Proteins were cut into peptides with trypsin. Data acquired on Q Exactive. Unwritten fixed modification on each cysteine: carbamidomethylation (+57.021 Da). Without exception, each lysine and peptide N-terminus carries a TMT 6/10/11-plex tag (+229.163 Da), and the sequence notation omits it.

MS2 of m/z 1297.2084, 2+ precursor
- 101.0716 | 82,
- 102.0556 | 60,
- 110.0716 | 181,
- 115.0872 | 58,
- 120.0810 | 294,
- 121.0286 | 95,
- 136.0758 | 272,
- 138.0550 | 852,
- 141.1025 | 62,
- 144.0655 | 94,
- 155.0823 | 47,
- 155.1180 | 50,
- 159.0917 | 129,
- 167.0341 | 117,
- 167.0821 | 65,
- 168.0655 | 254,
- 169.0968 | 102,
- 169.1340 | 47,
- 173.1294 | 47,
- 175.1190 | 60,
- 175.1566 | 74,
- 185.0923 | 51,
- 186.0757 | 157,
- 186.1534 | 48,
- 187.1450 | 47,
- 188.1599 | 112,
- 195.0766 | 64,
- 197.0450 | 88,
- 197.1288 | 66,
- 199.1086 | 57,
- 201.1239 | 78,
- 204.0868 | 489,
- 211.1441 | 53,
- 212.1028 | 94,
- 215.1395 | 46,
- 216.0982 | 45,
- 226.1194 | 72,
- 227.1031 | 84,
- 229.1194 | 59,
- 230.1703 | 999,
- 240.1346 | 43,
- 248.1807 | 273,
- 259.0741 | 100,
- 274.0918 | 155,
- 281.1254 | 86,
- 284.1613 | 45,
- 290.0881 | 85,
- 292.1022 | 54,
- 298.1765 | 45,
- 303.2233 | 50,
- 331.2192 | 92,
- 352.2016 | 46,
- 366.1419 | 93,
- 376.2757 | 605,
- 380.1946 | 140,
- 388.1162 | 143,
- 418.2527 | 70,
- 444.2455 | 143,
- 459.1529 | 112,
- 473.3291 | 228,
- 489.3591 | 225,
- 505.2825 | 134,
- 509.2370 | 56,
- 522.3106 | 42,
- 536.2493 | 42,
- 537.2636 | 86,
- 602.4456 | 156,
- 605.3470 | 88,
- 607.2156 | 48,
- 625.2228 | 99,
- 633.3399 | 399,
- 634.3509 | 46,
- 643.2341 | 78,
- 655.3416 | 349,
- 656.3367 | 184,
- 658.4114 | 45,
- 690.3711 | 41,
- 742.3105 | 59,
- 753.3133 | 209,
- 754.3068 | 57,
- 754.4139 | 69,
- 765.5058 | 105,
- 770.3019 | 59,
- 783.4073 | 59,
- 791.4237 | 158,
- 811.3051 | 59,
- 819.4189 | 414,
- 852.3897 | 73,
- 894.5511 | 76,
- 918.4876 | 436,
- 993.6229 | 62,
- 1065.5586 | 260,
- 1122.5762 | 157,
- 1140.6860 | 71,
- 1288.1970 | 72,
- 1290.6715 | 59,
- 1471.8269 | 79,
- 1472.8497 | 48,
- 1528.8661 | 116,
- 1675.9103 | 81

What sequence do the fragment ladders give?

Precursor record: m/z 1297.2084 | charge 2+ | neutral mass 2592.402 Da.

The y-ion series, read from the C-terminus, with a start of 19.018 (water plus a proton):
y1 376.2757: +357.2579 = K(+229.16)
y2 489.3591: +113.0834 = L/I
y3 602.4456: +113.0865 = L/I
y4 765.5058: +163.0602 = Y
y5 894.5511: +129.0453 = E
y6 993.6229: +99.0718 = V
y7 1140.6860: +147.0631 = F
y(n) 1471.8269: +331.1409 = unidentified residues
y(n) 1528.8661: +57.0392 = G
The whole peptide (MH+) lies 1064.54 above the last y ion, matching unidentified residues

Reading from the N-terminal end, the b series starts at a proton (1.007):
b1 331.2192: +330.2119 = T with the terminal +229.16
b2 418.2527: +87.0335 = S
b3 505.2825: +87.0298 = S
b4 633.3399: +128.0574 = Q
b5 819.4189: +186.0790 = W
b6 918.4876: +99.0687 = V
b7 1065.5586: +147.0710 = F
b8 1122.5762: +57.0176 = G
b10 1290.6715: +168.0953 = tentatively A + P, order unknown

The complement of y 1140.6860 lies 163.06 from b 1290.6715: Y

Result: TSSQWVFG<gap 168.0953>YFVEYLLK, incomplete where a mass is shown. Leu and Ile weigh the same, so both are written L.

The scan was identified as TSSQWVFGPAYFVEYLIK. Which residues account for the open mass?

PA accounts for the 168.0953 gap (calc. 168.090).
The peptide's calculated mass is 2592.403 Da.

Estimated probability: 99%
Ions assigned: imm(Q) = 101.0716, imm(E) = 102.0556, imm(F) = 120.0810, imm(Y) = 136.0758, imm(W) = 159.0917, int(GPA) = 226.1194, cleaved tag = 230.1703, a1 = 303.2233, b1 = 331.2192, y1 = 376.2757, b2 = 418.2527, y2 = 489.3591, b3 = 505.2825, y3 = 602.4456, a4 = 605.3470, b4 = 633.3399, y4 = 765.5058, a5 = 791.4237, b5 = 819.4189, y5 = 894.5511, b6 = 918.4876, y6 = 993.6229, b7 = 1065.5586, b8 = 1122.5762, y7 = 1140.6860, p-H2O^2+ = 1288.1970, b10 = 1290.6715, y10 = 1471.8269, y11 = 1528.8661, y12 = 1675.9103